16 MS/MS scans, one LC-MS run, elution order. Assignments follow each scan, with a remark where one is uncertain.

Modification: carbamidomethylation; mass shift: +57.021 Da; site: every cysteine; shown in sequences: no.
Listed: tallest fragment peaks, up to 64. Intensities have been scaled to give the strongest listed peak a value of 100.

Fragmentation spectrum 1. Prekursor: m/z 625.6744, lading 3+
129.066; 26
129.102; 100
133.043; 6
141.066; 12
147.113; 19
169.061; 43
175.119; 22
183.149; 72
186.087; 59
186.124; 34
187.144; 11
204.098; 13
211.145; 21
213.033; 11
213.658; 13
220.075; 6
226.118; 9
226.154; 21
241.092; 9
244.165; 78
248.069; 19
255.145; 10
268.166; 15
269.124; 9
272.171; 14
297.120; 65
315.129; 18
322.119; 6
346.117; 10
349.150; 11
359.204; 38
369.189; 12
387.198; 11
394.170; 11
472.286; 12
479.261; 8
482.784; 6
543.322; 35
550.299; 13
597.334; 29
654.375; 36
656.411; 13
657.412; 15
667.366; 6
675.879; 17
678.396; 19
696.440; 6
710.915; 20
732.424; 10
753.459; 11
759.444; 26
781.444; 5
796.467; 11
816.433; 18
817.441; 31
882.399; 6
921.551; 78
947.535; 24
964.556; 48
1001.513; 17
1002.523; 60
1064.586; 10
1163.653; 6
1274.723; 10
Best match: no peptide assigned

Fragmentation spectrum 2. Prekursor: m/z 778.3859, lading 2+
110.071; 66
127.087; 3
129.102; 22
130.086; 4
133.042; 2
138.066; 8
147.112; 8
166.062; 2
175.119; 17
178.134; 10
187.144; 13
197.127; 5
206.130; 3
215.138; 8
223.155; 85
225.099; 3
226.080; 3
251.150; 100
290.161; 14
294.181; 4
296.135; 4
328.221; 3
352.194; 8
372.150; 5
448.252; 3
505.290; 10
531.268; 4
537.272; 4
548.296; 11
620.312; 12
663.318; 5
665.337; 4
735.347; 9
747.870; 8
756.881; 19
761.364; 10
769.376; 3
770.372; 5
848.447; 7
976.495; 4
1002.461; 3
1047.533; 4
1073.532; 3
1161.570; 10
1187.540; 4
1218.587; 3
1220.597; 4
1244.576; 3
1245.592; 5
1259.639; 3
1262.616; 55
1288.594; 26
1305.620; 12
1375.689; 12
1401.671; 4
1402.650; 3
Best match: HLTNAQIDDAMK[Carbamyl]R
Match confidence: 70%
Other candidates: none
Peak identities: 110.071 imm(H); 175.119 y1; 187.144 int LT-CO; 197.127 int LT-H2O; 215.138 int LT; 223.155 a2; 251.150 b2; 352.194 b3; 531.268 y4-NH3; 537.272 b5; 548.296 y4; 663.318 y5; 665.337 b6; 769.376 prec-H2O^2+; 1002.461 y8-NH3; 1187.540 y10-NH3; 1288.594 y11-NH3; 1305.620 y11; 1401.671 y12-NH3

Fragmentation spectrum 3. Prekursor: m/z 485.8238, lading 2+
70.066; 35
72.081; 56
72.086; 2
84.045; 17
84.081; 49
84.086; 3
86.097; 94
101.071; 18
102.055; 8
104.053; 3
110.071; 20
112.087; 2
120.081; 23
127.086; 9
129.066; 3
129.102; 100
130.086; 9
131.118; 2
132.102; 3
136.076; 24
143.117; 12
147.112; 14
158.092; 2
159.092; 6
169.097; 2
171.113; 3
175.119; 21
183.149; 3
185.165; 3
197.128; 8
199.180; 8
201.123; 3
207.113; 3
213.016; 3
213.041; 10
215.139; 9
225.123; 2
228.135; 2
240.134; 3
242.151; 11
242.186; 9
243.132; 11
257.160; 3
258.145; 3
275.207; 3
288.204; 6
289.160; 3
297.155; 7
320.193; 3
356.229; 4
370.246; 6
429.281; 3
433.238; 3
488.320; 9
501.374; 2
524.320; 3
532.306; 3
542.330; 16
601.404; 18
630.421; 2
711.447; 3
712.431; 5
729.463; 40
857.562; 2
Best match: LKQLSLLR
Match confidence: 90%
Other candidates: none
Peak identities: 84.045 imm(Q-NH3); 84.081 imm(K-NH3); 86.097 imm(L/I); 101.071 imm(Q); 112.087 imm(R-NH3); 158.092 y1-NH3; 175.119 y1; 242.186 b2; 288.204 y2; 356.229 y6-H2O^2+; 370.246 b3; 429.281 y7^2+; 488.320 y4; 601.404 y5; 711.447 y6-H2O; 712.431 y6-NH3; 729.463 y6; 857.562 y7

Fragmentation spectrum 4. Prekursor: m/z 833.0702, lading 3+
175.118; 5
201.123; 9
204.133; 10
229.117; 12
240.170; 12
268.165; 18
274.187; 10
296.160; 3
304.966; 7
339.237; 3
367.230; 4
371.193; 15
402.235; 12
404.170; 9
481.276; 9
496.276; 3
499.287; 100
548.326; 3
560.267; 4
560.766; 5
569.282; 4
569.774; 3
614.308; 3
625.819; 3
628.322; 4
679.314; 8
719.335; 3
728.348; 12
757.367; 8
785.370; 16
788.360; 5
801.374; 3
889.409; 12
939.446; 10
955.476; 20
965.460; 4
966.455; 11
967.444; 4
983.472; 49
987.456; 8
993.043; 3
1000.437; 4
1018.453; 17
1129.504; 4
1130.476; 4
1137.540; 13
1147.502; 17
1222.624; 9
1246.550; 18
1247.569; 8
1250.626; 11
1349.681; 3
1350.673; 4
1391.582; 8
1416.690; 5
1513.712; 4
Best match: CSRPINGPTPGIVEETCEPPTGK as its M+1 isotope
Match confidence: 99%
Other candidates: none
Peak identities: 201.123 int VE-CO; 204.133 y2; 229.117 int VE; 268.165 int PGI; 296.160 int PTP; 402.235 y4; 404.170 b3; 481.276 y5-H2O; 496.276 int PGIVE; 499.287 y5; 560.267 b11-H2O^2+; 560.766 b11-NH3^2+; 569.282 b11^2+; 614.308 b5; 625.819 b12^2+; 628.322 y6; 728.348 b6; 757.367 y14^2+; 785.370 b7; 788.360 y7; 889.409 y8; 955.476 a9; 965.460 b9-H2O; 966.455 b9-NH3; 983.472 b9; 1000.437 y9-H2O; 1018.453 y9; 1129.504 y10-H2O; 1130.476 y10-NH3; 1137.540 b11; 1147.502 y10; 1246.550 y11; 1250.626 b12; 1349.681 b13; 1350.673 b13 isotope; 1416.690 y13; 1513.712 y14

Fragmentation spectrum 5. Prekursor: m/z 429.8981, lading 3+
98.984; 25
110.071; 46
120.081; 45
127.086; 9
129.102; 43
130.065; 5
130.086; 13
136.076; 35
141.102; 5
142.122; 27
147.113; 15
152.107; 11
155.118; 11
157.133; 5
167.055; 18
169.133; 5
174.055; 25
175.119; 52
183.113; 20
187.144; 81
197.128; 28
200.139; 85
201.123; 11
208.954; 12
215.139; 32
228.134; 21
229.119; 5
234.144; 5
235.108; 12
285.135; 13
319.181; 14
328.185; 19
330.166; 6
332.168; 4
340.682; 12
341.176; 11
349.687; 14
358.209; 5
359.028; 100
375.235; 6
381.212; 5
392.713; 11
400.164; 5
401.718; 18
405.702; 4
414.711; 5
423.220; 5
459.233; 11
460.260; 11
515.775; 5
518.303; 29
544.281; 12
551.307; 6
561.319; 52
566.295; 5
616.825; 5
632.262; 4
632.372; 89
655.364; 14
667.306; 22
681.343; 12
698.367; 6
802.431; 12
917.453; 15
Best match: unidentified

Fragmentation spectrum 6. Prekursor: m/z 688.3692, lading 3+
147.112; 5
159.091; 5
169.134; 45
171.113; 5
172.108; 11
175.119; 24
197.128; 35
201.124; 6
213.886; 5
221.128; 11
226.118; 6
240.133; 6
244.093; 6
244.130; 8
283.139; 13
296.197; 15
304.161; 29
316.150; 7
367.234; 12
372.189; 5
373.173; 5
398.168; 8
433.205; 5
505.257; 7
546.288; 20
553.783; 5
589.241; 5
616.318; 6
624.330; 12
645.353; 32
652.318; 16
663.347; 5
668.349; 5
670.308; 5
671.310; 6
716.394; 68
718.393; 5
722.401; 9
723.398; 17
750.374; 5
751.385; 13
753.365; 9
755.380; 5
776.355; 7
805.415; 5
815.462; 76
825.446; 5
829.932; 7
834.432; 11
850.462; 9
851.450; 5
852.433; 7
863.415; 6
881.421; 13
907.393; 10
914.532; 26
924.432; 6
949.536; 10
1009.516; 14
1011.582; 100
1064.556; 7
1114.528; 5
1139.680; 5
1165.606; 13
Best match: unassigned

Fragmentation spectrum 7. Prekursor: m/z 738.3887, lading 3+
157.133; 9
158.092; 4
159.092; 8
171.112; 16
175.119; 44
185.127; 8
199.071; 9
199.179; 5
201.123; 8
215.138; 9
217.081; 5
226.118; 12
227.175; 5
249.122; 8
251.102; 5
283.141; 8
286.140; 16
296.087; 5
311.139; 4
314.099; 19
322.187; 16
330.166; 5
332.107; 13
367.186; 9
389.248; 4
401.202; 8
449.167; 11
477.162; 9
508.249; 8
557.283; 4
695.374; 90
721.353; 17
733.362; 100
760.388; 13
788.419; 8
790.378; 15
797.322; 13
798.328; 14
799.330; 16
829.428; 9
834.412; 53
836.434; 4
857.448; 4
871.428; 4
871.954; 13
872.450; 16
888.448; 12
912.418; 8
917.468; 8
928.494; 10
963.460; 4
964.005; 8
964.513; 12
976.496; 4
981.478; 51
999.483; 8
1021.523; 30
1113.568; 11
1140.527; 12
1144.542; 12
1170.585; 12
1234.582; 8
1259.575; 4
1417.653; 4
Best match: AVDALAERVQELELQKEDR as its M+1 isotope
Match confidence: 90%
Other candidates: none
Peak identities: 158.092 y1-NH3; 171.112 b2; 175.119 y1; 286.140 b3; 788.419 y6; 836.434 y13^2+; 871.954 y14^2+; 872.450 y14^2+ isotope; 917.468 y7; 928.494 y15^2+; 964.005 y16^2+; 964.513 y16^2+ isotope; 1021.523 y17^2+

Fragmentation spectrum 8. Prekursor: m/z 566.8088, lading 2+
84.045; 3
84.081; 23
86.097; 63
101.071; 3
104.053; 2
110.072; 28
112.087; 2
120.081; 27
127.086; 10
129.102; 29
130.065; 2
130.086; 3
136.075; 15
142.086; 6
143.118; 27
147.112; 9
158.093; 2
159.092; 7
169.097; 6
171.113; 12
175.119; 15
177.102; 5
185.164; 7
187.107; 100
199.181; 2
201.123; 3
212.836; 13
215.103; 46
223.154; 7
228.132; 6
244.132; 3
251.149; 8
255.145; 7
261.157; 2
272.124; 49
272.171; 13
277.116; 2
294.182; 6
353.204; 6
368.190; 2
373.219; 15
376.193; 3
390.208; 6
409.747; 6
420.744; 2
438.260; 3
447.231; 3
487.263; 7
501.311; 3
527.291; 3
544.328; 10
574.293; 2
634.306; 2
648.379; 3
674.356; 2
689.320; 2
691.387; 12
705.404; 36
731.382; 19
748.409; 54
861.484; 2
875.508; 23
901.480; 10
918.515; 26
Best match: unidentified

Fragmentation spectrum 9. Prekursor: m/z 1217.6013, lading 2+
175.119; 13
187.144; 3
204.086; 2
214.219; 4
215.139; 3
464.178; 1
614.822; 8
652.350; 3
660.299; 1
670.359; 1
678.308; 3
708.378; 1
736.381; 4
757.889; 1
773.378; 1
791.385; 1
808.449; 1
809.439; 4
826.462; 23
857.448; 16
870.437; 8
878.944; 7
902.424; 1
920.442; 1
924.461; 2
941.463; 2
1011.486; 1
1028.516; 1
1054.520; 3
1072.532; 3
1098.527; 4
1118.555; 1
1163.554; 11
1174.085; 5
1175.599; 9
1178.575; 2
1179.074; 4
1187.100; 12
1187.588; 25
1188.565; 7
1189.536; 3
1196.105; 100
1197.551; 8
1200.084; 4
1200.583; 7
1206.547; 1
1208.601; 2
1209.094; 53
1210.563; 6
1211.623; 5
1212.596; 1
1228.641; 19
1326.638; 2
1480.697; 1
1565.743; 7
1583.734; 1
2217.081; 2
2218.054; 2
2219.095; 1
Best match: TLFNSDIEK[Carbamyl]DISSDTSGHLRR
Match confidence: 40%
Other candidates: none
Peak identities: 175.119 y1; 187.144 a2; 215.139 b2; 464.178 int FNSD; 614.822 y11^2+; 660.299 b6-H2O; 678.308 b6; 708.378 y6-NH3; 757.889 y13^2+; 773.378 b7-H2O; 791.385 b7; 808.449 y7-H2O; 809.439 y7-NH3; 826.462 y7; 870.437 y15-NH3^2+; 878.944 y15^2+; 902.424 b8-H2O; 920.442 b8; 924.461 y8-NH3; 1011.486 y9-NH3; 1028.516 y9; 1098.527 y10-NH3; 1188.565 b10-H2O; 1189.536 b10-NH3; 1206.547 b10; 1208.601 prec-H2O^2+; 1209.094 prec-NH3^2+; 1211.623 y11-NH3; 1228.641 y11; 1326.638 y12-NH3

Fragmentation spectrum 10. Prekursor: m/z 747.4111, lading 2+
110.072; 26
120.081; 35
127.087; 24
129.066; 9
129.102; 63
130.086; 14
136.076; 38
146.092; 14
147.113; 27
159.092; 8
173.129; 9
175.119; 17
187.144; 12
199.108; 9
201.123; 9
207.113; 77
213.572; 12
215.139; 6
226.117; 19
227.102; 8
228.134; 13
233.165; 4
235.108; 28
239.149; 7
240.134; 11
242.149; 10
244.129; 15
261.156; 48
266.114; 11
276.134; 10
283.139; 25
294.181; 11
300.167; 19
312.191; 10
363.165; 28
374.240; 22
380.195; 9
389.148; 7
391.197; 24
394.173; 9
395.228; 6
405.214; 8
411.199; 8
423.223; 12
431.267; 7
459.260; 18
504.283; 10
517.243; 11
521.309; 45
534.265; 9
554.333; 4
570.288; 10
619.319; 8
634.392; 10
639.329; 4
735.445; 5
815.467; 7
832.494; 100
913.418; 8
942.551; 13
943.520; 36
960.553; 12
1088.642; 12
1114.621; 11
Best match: SFQK[Carbamyl]QPTIFLNK
Match confidence: 90%
Other candidates: none
Peak identities: 120.081 imm(F); 129.102 y1-H2O; 130.086 y1-NH3; 147.113 y1; 187.144 int TI-CO; 199.108 int PT; 207.113 a2; 215.139 int TI; 226.117 int QP; 228.134 int LN; 235.108 b2; 244.129 y2-NH3; 261.156 y2; 276.134 int FQ; 294.181 int PTI-H2O; 300.167 int QK[Carbamyl]; 312.191 int PTI; 363.165 b3; 374.240 y3; 380.195 b6^2+; 459.260 int PTIF; 504.283 y4-NH3; 517.243 b4-NH3; 521.309 y4; 534.265 b4; 634.392 y5; 735.445 y6; 815.467 y7-NH3; 832.494 y7; 943.520 y8-NH3; 960.553 y8; 1114.621 y9-NH3

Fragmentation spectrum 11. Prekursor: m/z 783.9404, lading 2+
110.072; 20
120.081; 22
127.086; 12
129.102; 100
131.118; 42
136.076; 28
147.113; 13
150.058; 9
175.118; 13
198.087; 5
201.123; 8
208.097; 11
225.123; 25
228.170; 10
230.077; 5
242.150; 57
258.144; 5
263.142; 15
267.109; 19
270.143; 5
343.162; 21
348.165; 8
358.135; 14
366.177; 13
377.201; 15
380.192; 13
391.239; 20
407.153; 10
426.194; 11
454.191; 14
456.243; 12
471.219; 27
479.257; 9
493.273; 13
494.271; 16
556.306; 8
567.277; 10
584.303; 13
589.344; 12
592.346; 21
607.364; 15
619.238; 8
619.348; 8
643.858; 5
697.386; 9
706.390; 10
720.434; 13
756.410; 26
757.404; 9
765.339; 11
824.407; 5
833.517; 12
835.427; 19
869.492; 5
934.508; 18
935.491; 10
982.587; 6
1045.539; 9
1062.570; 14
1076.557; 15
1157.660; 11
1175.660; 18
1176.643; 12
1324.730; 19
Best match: IQNDILIHEVKLM as its M+1 isotope
Match confidence: 99%
Other candidates: none
Peak identities: 110.072 imm(H); 150.058 y1; 225.123 b2-NH3; 242.150 b2; 263.142 y2; 343.162 int NDI; 348.165 int HEV-H2O; 358.135 int QND; 366.177 int HEV; 380.192 int IHE; 391.239 y3; 454.191 b4-NH3; 456.243 int NDIL; 471.219 b4; 493.273 int LIHE; 494.271 int HEVK; 556.306 a5; 567.277 b5-NH3; 584.303 b5; 619.348 y5; 643.858 b11-NH3^2+; 697.386 b6; 756.410 y6; 869.492 y7; 982.587 y8; 1324.730 y11

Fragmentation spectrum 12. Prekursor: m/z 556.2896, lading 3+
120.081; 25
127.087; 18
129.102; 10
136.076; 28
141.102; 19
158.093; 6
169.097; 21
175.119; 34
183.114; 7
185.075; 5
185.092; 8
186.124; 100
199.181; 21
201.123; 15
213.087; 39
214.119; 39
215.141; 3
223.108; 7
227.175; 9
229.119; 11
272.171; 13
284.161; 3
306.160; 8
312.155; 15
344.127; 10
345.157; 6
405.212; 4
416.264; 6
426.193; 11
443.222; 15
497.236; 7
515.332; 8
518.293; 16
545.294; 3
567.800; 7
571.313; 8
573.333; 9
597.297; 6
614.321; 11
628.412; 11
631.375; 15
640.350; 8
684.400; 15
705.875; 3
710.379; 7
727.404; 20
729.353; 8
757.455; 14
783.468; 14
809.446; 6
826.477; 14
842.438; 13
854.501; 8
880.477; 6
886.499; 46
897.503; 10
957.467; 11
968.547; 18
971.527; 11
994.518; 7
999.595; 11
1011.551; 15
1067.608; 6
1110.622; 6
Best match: NVMPDVNAVLK[Carbamyl]HMR
Match confidence: 90%
Other candidates: none
Peak identities: 158.093 y1-NH3; 175.119 y1; 186.124 a2; 214.119 b2; 306.160 y2; 312.155 int PDV; 344.127 int MPD; 345.157 b3; 426.193 y3-NH3; 443.222 y3; 497.236 int PDVNA; 597.297 y4-NH3; 614.321 y4; 710.379 y5-NH3; 727.404 y5; 809.446 y6-NH3; 826.477 y6; 880.477 y7-NH3; 897.503 y7; 994.518 y8-NH3; 1011.551 y8; 1110.622 y9

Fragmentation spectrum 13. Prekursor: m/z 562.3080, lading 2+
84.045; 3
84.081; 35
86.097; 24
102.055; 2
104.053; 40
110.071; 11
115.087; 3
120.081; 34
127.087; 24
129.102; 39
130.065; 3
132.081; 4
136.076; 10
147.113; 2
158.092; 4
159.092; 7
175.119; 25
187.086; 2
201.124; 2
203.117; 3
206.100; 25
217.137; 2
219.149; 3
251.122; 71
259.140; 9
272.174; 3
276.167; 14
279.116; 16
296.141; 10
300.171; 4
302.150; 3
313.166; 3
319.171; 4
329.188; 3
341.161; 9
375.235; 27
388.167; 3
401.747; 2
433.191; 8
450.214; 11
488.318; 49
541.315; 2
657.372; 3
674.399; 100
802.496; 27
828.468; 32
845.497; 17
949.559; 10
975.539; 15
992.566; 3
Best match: MFK[Carbamyl]WLVTR
Match confidence: 90%
Other candidates: none
Peak identities: 86.097 imm(L/I); 104.053 imm(M); 120.081 imm(F); 158.092 y1-NH3; 159.092 imm(W); 175.119 y1; 201.124 int VT; 251.122 a2; 259.140 y2-NH3; 272.174 int WL-CO; 276.167 y2; 279.116 b2; 300.171 int WL; 329.188 y5-NH3^2+; 375.235 y3; 433.191 b3-NH3; 450.214 b3; 488.318 y4; 657.372 y5-NH3; 674.399 y5; 828.468 y6-NH3; 845.497 y6; 975.539 y7-NH3; 992.566 y7

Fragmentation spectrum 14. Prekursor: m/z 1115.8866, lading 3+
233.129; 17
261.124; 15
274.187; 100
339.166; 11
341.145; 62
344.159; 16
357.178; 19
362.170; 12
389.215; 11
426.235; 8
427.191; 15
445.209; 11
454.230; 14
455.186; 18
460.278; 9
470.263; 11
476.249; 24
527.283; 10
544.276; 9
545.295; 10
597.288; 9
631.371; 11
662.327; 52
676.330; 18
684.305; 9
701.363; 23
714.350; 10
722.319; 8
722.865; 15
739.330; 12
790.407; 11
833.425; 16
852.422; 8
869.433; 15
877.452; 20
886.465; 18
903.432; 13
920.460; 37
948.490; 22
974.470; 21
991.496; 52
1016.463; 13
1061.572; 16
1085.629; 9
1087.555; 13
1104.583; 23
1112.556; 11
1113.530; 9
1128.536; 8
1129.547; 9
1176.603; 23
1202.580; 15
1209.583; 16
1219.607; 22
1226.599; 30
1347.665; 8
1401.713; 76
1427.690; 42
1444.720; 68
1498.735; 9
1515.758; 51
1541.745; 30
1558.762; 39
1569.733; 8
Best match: LSSSIGINNPENPYTTVNPQDIASK[Carbamyl]WSDVR
Match confidence: 90%
Other candidates: none
Peak identities: 233.129 int PY-CO; 261.124 int PY; 274.187 y2; 341.145 int NPE; 344.159 int PYT-H2O; 357.178 b4-H2O; 362.170 int PYT; 389.215 y3; 454.230 int PQDI; 455.186 int NNPE; 470.263 b5-H2O; 476.249 y4; 527.283 b6-H2O; 544.276 y9-NH3^2+; 545.295 b6; 662.327 y5; 676.330 int PYTTVN; 714.350 y12-NH3^2+; 722.865 y12^2+; 833.425 y6; 869.433 b9-NH3; 886.465 b9; 903.432 y7-NH3; 920.460 y7; 974.470 y8-NH3; 991.496 y8; 1087.555 y9-NH3; 1104.583 y9; 1112.556 b11; 1202.580 y10-NH3; 1209.583 b12-NH3; 1219.607 y10; 1226.599 b12; 1347.665 y11; 1427.690 y12-NH3; 1444.720 y12; 1541.745 y13-NH3; 1558.762 y13

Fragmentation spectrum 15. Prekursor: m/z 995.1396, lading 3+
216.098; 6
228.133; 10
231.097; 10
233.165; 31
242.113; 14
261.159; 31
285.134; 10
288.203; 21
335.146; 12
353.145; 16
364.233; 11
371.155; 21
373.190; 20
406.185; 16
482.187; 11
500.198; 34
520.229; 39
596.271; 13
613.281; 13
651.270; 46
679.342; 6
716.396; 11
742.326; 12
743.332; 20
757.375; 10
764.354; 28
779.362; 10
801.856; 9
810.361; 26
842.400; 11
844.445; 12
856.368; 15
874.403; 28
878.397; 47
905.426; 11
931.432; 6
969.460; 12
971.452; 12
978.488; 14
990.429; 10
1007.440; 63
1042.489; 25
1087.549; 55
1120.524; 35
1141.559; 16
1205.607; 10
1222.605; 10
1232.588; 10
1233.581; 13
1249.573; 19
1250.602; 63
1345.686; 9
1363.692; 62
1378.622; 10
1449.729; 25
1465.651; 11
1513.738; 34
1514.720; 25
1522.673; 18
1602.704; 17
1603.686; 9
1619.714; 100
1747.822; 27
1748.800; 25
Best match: KLLTEMQGADYIPGSEEIENLMNACR as its M+1 isotope
Match confidence: 99%
Other candidates: none
Peak identities: 228.133 int NL; 231.097 int TE; 242.113 int PGS; 335.146 y2; 371.155 int PGSE; 406.185 y3; 500.198 int PGSEE; 520.229 y4; 613.281 int PGSEEI; 651.270 y5; 716.396 b6; 764.354 y6; 801.856 y14-NH3^2+; 810.361 y14^2+; 844.445 b7; 878.397 y7; 990.429 y8-NH3; 1007.440 y8; 1087.549 b10; 1120.524 y9; 1232.588 b11-H2O; 1233.581 b11-NH3; 1249.573 y10; 1250.602 b11; 1345.686 b12-H2O; 1363.692 b12; 1378.622 y11; 1465.651 y12; 1522.673 y13; 1602.704 y14-NH3; 1619.714 y14

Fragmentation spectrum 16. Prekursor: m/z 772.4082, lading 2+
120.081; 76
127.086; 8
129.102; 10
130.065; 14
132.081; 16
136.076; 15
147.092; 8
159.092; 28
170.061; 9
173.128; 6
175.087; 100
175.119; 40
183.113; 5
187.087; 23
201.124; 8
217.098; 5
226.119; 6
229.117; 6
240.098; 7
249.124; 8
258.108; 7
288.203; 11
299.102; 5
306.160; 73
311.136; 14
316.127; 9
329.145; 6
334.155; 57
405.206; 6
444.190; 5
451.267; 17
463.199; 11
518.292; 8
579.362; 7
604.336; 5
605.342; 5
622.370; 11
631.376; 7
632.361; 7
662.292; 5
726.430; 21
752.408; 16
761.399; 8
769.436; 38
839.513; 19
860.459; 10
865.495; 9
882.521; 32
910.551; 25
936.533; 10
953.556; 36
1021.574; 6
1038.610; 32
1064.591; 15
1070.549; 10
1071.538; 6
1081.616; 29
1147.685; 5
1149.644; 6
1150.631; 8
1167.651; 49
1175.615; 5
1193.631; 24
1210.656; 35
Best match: FWEQAIFK[Carbamyl]YLR
Match confidence: 90%
Other candidates: none
Peak identities: 120.081 imm(F); 136.076 imm(Y); 159.092 imm(W); 175.119 y1; 240.098 int EQ-H2O; 258.108 int EQ; 288.203 y2; 306.160 a2; 311.136 int EQA-H2O; 316.127 int WE; 329.145 int EQA; 334.155 b2; 444.190 int WEQ; 451.267 y3; 463.199 b3; 605.342 y4-NH3; 622.370 y4; 662.292 b5; 752.408 y5-NH3; 769.436 y5; 865.495 y6-NH3; 882.521 y6; 936.533 y7-NH3; 953.556 y7; 1064.591 y8-NH3; 1081.616 y8; 1193.631 y9-NH3; 1210.656 y9

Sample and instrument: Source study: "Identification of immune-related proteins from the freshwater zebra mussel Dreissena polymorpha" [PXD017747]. Sample source (organism): Dreissena polymorpha. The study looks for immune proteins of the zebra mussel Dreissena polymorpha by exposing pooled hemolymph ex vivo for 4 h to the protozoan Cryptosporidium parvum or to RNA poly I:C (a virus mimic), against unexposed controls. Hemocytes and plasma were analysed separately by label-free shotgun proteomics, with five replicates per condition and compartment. Protease: trypsin. Tandem mass spectra were obtained on Q Exactive HF.